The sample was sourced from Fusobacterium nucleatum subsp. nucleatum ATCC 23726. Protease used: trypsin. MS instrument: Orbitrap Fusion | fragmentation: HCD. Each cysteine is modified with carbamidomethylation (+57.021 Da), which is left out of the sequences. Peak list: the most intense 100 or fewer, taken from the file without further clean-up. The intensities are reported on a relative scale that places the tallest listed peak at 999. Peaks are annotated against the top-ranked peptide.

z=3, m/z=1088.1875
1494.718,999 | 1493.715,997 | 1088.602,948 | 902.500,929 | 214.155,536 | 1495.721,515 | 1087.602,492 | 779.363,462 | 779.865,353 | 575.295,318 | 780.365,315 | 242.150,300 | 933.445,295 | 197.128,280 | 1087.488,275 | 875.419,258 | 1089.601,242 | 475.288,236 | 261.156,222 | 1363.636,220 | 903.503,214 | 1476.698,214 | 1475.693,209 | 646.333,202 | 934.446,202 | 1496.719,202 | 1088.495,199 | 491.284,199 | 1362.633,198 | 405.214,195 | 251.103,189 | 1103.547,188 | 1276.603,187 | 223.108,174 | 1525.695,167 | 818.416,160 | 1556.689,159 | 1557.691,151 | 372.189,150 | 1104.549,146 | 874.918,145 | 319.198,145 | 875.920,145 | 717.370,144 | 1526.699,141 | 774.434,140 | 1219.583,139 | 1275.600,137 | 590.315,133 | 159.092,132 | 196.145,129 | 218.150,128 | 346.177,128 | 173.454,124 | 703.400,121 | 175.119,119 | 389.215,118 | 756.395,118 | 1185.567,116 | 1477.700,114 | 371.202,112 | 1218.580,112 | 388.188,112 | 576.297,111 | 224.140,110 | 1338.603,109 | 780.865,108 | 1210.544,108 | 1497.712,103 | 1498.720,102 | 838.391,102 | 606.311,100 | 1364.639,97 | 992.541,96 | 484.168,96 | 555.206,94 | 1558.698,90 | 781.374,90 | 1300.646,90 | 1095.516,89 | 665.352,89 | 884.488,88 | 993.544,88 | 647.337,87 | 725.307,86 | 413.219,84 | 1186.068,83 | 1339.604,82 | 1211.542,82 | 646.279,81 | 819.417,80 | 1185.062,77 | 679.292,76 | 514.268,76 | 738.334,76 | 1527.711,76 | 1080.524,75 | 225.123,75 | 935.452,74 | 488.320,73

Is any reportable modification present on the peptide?
Nope.

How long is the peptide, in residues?
29 residues in total.

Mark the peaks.
y2+ 218.150, y3+ 319.198, y5+ 491.284, y6+ 606.311, y10+ 1095.516, y11+ 1210.544, y12+ 1338.603, y13++ 738.334, y21++ 1185.062, b2+ 251.103, b6+ 665.352, y7-NH3++ 388.188, b3-H2O+ 346.177, a2+ 223.108, immonium W 159.092, y21++ M+1 1185.567, y21++ M+2 1186.068, y11+ M+1 1211.542, y12+ M+1 1339.604

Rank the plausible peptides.
YSISTLNDHGVKTEELHQDTAMWDTATAK
Posterior probability: 99%
Other possibilities: -